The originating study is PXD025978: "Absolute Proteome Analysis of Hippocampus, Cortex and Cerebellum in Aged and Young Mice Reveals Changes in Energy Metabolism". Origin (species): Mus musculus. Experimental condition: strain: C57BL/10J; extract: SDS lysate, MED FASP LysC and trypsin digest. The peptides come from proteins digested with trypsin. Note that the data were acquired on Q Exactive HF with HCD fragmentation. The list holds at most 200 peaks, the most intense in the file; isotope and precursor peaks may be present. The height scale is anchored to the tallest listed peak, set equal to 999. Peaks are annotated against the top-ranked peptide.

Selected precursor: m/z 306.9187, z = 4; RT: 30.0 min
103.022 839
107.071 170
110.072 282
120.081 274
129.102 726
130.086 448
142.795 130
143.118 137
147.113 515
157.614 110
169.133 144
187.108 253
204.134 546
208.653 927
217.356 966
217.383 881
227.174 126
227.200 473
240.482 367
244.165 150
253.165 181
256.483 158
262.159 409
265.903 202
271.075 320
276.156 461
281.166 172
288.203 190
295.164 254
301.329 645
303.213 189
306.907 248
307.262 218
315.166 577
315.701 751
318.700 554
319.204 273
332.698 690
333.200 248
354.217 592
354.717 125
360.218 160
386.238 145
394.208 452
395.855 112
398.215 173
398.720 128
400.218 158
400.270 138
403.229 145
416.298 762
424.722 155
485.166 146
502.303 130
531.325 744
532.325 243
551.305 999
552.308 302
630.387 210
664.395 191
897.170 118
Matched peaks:
  147.113 y1 +K
  204.134 y2 +G
  551.305 b5
  276.156 b5^2+
  664.395 b6 +L
  332.698 b6^2+
  398.215 b7^2+ +M
  129.102 y1-18
  130.086 y1-17
  187.108 y2-17
  315.166 y3-18
  110.072 imm H
  333.200 b6^2+ M+1
  398.720 b7^2+ M+1
  552.308 b5 M+1
Best hit: GSRLHLMPEGK, probability 99%
Modifications: none
Share of listed intensity explained: 30%
Backbone bonds with an ion: 5 of 10
Precursor neutral mass: 1223.646 Da